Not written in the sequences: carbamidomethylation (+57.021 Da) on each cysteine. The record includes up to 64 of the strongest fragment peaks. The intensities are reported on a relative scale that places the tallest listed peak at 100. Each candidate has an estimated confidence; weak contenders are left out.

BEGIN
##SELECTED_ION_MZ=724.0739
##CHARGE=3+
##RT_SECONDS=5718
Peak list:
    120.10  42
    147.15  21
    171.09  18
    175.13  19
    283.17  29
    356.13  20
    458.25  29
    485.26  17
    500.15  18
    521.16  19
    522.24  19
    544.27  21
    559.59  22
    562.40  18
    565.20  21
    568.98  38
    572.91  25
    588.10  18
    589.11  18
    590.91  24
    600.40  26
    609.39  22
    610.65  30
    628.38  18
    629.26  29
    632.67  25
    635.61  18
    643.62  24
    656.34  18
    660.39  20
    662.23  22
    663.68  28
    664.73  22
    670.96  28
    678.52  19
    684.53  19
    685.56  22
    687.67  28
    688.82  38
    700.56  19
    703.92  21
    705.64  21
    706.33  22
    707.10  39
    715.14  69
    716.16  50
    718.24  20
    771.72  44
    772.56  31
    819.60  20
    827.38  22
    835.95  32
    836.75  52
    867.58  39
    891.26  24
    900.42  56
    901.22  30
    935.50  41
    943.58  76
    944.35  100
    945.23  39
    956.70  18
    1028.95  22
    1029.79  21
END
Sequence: LIGGWEDNPFKGDLKIVLR (firm)
Modifications: none
Chemical formula: C101H160N26O27
Monoisotopic mass: 2169.1946 Da
Precursor mass error: +2.4 ppm
Explained intensity: 26%
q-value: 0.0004
Peak annotations: y1 175.13, y5 628.38, y11++ 643.62, y12++ 700.56, y16++ 944.35, y18++ 1028.95, b6 656.34, b10++ 565.20, b11++ 629.26, b13++ 715.14, b14++ 771.72, b15++ 835.95, parent-H2O+++ 718.24, immonium F 120.10

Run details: Enzyme: trypsin. Acquired on Orbitrap Eclipse. MS2 resolution: low (0.5 m/z tolerance).